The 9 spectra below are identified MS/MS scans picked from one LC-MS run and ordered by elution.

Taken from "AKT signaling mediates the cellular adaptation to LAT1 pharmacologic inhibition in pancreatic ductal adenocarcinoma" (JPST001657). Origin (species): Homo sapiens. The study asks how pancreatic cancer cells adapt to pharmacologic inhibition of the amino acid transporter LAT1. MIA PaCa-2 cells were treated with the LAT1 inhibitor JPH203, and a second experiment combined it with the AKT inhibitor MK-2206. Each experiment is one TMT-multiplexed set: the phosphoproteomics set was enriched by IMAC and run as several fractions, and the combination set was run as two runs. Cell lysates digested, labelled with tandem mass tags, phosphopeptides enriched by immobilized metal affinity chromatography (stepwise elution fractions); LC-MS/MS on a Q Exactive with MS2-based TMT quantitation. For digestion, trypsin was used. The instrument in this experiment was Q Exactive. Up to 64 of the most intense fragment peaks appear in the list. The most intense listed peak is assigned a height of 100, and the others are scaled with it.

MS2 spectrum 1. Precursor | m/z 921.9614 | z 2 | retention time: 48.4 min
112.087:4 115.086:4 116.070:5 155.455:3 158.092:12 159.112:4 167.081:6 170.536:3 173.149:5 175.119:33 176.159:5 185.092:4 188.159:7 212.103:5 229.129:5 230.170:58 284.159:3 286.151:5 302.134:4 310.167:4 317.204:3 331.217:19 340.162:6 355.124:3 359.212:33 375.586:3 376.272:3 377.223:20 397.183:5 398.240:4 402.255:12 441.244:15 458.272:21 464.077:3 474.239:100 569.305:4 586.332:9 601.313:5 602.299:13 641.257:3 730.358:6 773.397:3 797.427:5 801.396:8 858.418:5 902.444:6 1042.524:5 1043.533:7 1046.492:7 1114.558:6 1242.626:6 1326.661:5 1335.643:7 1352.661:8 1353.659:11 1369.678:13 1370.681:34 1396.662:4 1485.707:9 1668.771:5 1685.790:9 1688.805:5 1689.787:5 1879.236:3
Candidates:
  (+229.16)-EN(+0.98)QQATSGPNQPSVR, probability 99%
Fragment ions:
- 175.119: y1
- 458.272: y4
- 586.332: y5
- 797.427: y7
- 1042.524: y10
- 1369.678: y13
- 359.212: b1
- 474.239: b2
- 602.299: b3
- 730.358: b4
- 801.396: b5
- 902.444: b6
- 1046.492: b8
- 158.092: y1-NH3
- 441.244: y4-NH3
- 569.305: y5-NH3
- 1352.661: y13-NH3
- 331.217: a1
- 773.397: a5
- 167.081: int PS-H2O
- 185.092: int PS
- 212.103: int PN
- 284.159: int PSV
- 340.162: int PNQ
- 397.183: int GPNQ
- 112.087: immonium R-NH3
- 230.170: intact tag
- 1353.659: y13-NH3+i

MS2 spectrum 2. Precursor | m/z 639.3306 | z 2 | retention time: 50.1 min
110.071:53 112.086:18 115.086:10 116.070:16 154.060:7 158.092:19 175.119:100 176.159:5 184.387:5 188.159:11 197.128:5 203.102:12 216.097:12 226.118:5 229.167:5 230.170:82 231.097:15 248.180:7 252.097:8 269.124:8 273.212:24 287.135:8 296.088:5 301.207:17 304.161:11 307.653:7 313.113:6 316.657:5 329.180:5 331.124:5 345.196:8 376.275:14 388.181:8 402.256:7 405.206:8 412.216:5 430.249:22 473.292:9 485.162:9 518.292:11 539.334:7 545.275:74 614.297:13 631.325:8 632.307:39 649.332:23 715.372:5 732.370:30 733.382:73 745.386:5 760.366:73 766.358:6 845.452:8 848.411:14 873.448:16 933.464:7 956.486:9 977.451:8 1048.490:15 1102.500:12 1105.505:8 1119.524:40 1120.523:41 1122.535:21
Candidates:
  (+229.16)-AEN(+0.98)SQLTER, probability 99%
Fragment ions:
- 175.119: y1
- 304.161: y2
- 405.206: y3
- 518.292: y4
- 733.382: y6
- 848.411: y7
- 977.451: y8
- 301.207: b1
- 430.249: b2
- 545.275: b3
- 632.307: b4
- 760.366: b5
- 873.448: b6
- 158.092: y1-NH3
- 287.135: y2-NH3
- 388.181: y3-NH3
- 715.372: y6-H2O
- 614.297: b4-H2O
- 956.486: b7-H2O
- 273.212: a1
- 402.256: a2
- 732.370: a5
- 845.452: a6
- 203.102: int TE-CO
- 216.097: int SQ
- 231.097: int TE
- 313.113: int N(+0.98)SQ-H2O
- 329.180: int SQL
- 331.124: int N(+0.98)SQ
- 112.086: immonium R-NH3
- 230.170: intact tag

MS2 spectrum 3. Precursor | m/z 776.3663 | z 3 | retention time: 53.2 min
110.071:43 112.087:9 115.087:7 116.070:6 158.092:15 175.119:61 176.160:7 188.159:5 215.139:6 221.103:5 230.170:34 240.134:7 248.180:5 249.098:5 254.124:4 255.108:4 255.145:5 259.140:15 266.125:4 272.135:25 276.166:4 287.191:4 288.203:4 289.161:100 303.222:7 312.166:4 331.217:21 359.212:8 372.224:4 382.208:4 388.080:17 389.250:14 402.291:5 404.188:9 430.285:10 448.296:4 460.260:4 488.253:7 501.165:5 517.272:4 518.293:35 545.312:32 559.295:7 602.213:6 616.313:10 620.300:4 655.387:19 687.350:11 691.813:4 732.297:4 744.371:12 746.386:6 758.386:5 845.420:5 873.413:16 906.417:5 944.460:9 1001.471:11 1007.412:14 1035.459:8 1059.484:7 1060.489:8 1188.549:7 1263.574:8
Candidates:
  (+229.16)-EEAGAGEQHQDC(+57.02)EPAAAAVR as its M+2 isotope, probability 98%
Fragment ions:
- 175.119: y1
- 655.387: y7
- 944.460: y9
- 1059.484: y10
- 359.212: b1
- 488.253: b2
- 559.295: b3
- 616.313: b4
- 687.350: b5
- 744.371: b6
- 873.413: b7
- 1001.471: b8
- 158.092: y1-NH3
- 331.217: a1
- 460.260: a2
- 845.420: a7
- 240.134: int PAA
- 382.208: int PAAAA
- 110.071: immonium H
- 112.087: immonium R-NH3
- 230.170: intact tag
- 1060.489: y10+i

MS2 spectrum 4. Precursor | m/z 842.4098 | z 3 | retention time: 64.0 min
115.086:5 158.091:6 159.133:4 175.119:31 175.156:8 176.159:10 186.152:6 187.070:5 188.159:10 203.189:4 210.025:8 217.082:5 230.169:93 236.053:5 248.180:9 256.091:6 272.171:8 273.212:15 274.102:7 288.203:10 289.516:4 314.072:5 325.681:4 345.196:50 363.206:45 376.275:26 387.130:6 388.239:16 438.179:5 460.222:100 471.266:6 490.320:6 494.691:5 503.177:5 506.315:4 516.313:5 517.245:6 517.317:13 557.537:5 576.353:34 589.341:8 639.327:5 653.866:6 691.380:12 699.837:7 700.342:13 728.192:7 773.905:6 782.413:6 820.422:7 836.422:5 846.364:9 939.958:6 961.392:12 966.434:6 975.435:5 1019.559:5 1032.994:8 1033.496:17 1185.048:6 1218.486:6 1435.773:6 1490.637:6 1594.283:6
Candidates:
  (+229.16)-DN(+0.98)GEAEDQEEK(+229.16)EDAEK(+229.16) as its M+1 isotope, probability 90%
Fragment ions:
- 376.275: y1
- 576.353: y3
- 691.380: y4
- 820.422: y5
- 589.341: y6²⁺
- 653.866: y7²⁺
- 1435.773: y8
- 782.413: y9²⁺
- 939.958: y12²⁺
- 1032.994: y14²⁺
- 345.196: b1
- 460.222: b2
- 517.245: b3
- 846.364: b6
- 961.392: b7
- 1218.486: b9
- 773.905: y9-NH3²⁺
- 230.169: intact tag
- 1033.496: y14²⁺+i

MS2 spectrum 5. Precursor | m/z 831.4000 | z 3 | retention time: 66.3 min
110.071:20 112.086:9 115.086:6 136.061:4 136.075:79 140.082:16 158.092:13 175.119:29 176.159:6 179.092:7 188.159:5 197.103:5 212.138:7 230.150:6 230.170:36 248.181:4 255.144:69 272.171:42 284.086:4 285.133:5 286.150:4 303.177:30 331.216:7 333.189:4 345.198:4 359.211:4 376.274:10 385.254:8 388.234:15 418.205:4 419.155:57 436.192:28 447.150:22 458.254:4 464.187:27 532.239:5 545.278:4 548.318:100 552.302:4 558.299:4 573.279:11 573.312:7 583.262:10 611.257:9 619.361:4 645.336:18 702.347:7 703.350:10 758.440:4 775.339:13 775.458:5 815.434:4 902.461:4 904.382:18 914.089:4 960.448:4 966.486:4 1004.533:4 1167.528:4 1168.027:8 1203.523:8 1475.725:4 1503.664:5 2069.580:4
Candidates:
  (+229.16)-GGNDSDELAN(+0.98)GEVGGDRNEK(+229.16), probability 85%
  something else, probability 15%
Fragment ions:
- 376.274: y1
- 619.361: y3
- 775.458: y4
- 388.234: y4²⁺
- 1004.533: y7
- 552.302: y8²⁺
- 645.336: y10²⁺
- 1475.725: y12
- 960.448: y16²⁺
- 458.254: b3
- 573.279: b4
- 775.339: b6
- 904.382: b7
- 1203.523: b10
- 758.440: y4-NH3
- 112.086: immonium R-NH3
- 230.170: intact tag

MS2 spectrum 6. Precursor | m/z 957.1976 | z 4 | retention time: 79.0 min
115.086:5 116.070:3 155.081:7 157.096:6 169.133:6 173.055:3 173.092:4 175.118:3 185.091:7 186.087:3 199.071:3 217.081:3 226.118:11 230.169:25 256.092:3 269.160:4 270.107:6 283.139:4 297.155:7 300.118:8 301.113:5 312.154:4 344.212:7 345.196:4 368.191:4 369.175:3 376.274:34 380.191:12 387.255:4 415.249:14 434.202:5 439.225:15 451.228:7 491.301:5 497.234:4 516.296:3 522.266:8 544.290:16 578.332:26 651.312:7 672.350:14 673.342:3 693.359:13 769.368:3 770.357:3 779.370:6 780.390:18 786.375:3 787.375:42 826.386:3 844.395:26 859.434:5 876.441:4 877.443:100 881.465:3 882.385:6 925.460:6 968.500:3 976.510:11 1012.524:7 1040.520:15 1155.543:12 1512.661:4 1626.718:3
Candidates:
  (+229.16)-NAEQN(+0.98)GPVDGQGDNPGPQAAEQGTDTAVPSDSDK(+229.16), probability 99%
Fragment ions:
- 376.274: y1
- 491.301: y2
- 578.332: y3
- 693.359: y4
- 780.390: y5
- 877.443: y6
- 439.225: y6²⁺
- 976.510: y7
- 344.212: b1
- 415.249: b2
- 544.290: b3
- 672.350: b4
- 787.375: b5
- 844.395: b6
- 1040.520: b8
- 1155.543: b9
- 1512.661: b13
- 1626.718: b14
- 859.434: y6-H2O
- 769.368: b5-H2O
- 826.386: b6-H2O
- 387.255: a2
- 516.296: a3
- 1012.524: a8
- 155.081: int GP
- 157.096: int PS-CO
- 173.055: int N(+0.98)G
- 173.092: int TA
- 185.091: int PS
- 186.087: int GQ
- 199.071: int TD-H2O
- 217.081: int TD
- 226.118: int PQ
- 270.107: int N(+0.98)GP
- 283.139: int GPQ
- 297.155: int PQA
- 300.118: int PSD
- 301.113: int QN(+0.98)G
- 312.154: int PVD
- 368.191: int PQAA
- 369.175: int N(+0.98)GPV
- 380.191: int PGPQ
- 451.228: int PGPQA
- 497.234: int PVDGQ
- 522.266: int PGPQAA
- 230.169: intact tag

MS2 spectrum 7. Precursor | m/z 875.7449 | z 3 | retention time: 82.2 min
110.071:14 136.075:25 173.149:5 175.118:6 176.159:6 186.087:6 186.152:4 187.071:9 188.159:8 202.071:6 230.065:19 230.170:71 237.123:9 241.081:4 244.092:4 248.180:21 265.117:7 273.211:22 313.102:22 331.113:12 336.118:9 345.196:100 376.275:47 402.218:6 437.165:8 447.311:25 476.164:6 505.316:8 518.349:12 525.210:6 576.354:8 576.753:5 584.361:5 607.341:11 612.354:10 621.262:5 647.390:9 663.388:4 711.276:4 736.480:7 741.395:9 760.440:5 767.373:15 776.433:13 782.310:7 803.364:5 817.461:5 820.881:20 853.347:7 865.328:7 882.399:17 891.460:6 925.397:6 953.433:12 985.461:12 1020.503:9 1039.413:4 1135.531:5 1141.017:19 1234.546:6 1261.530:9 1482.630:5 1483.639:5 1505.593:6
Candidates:
  (+229.16)-N(+0.98)GPLEEDGERYDEDEEAAK(+229.16), probability 99%
Fragment ions:
- 376.275: y1
- 447.311: y2
- 518.349: y3
- 647.390: y4
- 776.433: y5
- 891.460: y6
- 1020.503: y7
- 1135.531: y8
- 820.881: y12²⁺
- 1141.017: y18²⁺
- 345.196: b1
- 402.218: b2
- 612.354: b4
- 741.395: b5
- 985.461: b7
- 803.364: b12²⁺
- 925.397: b14²⁺
- 584.361: a4
- 187.071: int GE
- 136.075: immonium Y
- 230.170: intact tag

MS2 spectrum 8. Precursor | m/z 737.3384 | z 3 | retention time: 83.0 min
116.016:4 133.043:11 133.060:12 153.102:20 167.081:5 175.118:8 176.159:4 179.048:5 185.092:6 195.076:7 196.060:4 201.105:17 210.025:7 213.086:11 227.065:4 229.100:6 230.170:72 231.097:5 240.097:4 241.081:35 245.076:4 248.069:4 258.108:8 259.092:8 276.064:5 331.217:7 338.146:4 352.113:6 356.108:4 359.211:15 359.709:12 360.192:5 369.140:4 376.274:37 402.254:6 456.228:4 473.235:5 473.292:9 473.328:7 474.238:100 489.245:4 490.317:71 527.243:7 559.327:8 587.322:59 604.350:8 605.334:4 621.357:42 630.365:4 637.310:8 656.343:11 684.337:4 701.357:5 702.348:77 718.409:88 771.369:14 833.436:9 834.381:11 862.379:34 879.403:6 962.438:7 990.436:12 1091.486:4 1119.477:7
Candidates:
  (+229.16)-EDLN(+0.98)C(+57.02)QEEEDPMNK(+229.16), probability 99%
Fragment ions:
- 376.274: y1
- 490.317: y2
- 621.357: y3
- 718.409: y4
- 359.709: y4²⁺
- 833.436: y5
- 359.211: b1
- 474.238: b2
- 587.322: b3
- 702.348: b4
- 862.379: b5
- 990.436: b6
- 1119.477: b7
- 473.292: y2-NH3
- 473.235: y6-NH3²⁺
- 456.228: b2-H2O
- 684.337: b4-H2O
- 331.217: a1
- 559.327: a3
- 834.381: a5
- 962.438: a6
- 1091.486: a7
- 185.092: int DP-CO
- 201.105: int PM-CO
- 213.086: int DP
- 227.065: int ED-H2O
- 229.100: int PM
- 231.097: int EE-CO
- 240.097: int QE-H2O
- 241.081: int EE-H2O
- 245.076: int ED
- 248.069: int N(+0.98)C(+57.02)-CO
- 258.108: int QE
- 259.092: int EE
- 276.064: int N(+0.98)C(+57.02)
- 133.043: immonium C(cam)
- 230.170: intact tag

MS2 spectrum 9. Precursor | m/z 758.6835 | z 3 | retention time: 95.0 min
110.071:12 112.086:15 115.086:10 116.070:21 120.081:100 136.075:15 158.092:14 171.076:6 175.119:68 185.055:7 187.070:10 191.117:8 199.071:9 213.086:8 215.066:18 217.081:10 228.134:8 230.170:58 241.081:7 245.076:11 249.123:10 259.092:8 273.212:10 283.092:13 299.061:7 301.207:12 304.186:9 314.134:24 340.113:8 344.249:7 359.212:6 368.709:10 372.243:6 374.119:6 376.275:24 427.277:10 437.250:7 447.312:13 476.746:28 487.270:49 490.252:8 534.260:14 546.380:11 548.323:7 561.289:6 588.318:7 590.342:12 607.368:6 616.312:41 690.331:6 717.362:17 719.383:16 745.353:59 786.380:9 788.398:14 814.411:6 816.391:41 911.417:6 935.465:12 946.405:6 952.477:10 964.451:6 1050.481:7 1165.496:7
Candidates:
  (+229.16)-AADEEAFEDN(+0.98)SEEYIRR, probability 99%
Fragment ions:
- 175.119: y1
- 607.368: y4
- 304.186: y4²⁺
- 368.709: y5²⁺
- 952.477: y7
- 476.746: y7²⁺
- 534.260: y8²⁺
- 301.207: b1
- 372.243: b2
- 487.270: b3
- 616.312: b4
- 745.353: b5
- 816.391: b6
- 158.092: y1-NH3
- 427.277: y3-NH3
- 590.342: y4-NH3
- 719.383: y5-NH3
- 935.465: y7-NH3
- 273.212: a1
- 344.249: a2
- 588.318: a4
- 717.362: a5
- 788.398: a6
- 187.070: int AD
- 199.071: int SE-H2O
- 217.081: int SE
- 241.081: int EE-H2O
- 245.076: int DE
- 259.092: int EE
- 374.119: int DEE
- 112.086: immonium R-NH3
- 120.081: immonium F
- 136.075: immonium Y
- 230.170: intact tag